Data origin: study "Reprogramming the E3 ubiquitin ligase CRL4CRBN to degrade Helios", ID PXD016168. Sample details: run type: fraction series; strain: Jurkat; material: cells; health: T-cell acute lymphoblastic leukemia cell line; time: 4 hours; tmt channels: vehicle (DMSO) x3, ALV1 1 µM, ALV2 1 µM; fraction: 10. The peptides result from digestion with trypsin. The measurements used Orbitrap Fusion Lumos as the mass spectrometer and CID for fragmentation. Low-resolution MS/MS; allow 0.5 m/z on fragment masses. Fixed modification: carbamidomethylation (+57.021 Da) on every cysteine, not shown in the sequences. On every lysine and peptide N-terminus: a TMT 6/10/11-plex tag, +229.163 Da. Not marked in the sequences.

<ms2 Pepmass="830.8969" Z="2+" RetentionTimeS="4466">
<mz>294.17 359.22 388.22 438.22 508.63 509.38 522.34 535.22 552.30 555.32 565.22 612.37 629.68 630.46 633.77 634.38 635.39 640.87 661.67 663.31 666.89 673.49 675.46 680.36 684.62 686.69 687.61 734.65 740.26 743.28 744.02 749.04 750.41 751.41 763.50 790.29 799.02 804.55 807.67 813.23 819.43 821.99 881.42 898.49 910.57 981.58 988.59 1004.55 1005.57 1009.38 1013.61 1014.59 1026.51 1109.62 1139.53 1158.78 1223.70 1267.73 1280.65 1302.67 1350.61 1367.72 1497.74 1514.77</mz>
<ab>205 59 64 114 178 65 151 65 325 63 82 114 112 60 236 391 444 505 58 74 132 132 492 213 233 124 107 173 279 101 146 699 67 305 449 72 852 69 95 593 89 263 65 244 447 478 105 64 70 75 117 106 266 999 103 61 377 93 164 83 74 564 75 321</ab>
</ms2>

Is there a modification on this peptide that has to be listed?
Yes, report oxidation on M5.

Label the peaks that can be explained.
b7 1109.62 | b10 1367.72 | b6 981.58 | b4 763.50 | b5 910.57 | b3 635.39 | b8 1223.70 | y5 552.30 | b11 1514.77 | y7 751.41 | y9 1026.51 | prec-H2O 2+ 821.99 | y8 898.49 | y6 680.36 | y2 294.17 | b9 1280.65 | b2 522.34 | y4 438.22 | y10 1139.53 | y11 1302.67 | y9-NH3 1009.38 | b11-NH3 1497.74 | y6-NH3 663.31 | b10-NH3 1350.61 | y8-NH3 881.42 | y5-NH3 535.22 | b1 359.22

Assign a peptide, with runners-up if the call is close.
EYLQM[Oxidation]AQNGSFQ
Probability correct: 0.99

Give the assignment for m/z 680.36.
m/z 680.36 corresponds to y6, i.e. the last 6 residues (QNGSFQ), charge 1+.

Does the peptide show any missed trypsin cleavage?
Missed sites: 0.